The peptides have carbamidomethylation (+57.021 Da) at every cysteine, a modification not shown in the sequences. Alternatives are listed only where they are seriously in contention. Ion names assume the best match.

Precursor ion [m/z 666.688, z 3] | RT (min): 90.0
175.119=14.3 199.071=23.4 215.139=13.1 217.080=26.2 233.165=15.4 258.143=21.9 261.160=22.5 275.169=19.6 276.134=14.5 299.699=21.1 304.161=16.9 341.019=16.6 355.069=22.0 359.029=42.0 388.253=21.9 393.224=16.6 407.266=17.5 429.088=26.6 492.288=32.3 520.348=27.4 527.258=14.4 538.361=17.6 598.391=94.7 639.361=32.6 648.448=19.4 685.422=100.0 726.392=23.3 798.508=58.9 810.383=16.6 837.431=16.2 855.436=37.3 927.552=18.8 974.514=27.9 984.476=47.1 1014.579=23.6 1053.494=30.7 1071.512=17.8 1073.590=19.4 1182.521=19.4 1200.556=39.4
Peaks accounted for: [(685.422, "y6"), (598.391, "y5"), (798.508, "y7"), (984.476, "b9"), (1200.556, "b11"), (855.436, "b8"), (639.361, "b6"), (492.288, "b5"), (1053.494, "b10-H2O"), (217.080, "internal-SE"), (1014.579, "y9"), (199.071, "internal-SE-H2O"), (726.392, "b7"), (388.253, "y3"), (258.143, "y2-NH3"), (299.699, "y5++"), (275.169, "y2"), (927.552, "y8"), (1071.512, "b10"), (393.224, "b4"), (837.431, "b8-H2O"), (527.258, "b10-H2O++")]
What it could be:
1. ALAHVFSEESELSPLLQK (99%)
Mods: none
Molecular formula: C90H144N22O29
Explained intensity: 67%
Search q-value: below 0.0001
Precursor neutral mass: 1997.042 Da
Order not fixed by the main ion series: A1-H4, P14-L15, Q17-K18

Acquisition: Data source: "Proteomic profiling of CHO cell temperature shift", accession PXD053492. Species sampled: Cricetulus griseus. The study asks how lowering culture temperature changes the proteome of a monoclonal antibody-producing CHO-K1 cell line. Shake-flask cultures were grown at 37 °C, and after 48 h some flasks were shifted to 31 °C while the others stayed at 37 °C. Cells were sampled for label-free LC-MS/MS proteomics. Sample details: strain: CHO-K1 (monoclonal antibody producing); material: cells; medium: SFM-II; treatment: 37 °C (no shift). Peptides were generated by digestion with trypsin. Data were collected with HCD fragmentation on Orbitrap Eclipse.